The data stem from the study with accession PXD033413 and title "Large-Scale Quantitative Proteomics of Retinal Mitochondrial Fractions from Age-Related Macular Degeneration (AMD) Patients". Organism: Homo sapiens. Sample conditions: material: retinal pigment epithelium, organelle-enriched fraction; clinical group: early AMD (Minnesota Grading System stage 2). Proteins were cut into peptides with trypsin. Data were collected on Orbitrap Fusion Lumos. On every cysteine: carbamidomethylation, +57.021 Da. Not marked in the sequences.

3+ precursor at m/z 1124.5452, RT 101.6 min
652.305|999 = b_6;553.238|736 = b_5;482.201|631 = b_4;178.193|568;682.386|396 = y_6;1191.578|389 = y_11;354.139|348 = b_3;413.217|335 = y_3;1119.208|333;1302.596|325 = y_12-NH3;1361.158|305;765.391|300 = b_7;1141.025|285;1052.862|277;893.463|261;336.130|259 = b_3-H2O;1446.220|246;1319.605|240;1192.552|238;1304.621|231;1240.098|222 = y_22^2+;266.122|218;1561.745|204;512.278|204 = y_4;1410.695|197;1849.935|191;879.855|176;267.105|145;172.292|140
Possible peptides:
- SEHQAVLQSLSQTIECLQQGGHEEGLVHEK, high, 90%
Elemental formula: C141H227N43O51S
Calculated monoisotopic mass: 3370.6212 Da
Matched intensity: 55%
Measured neutral mass: 3370.614 Da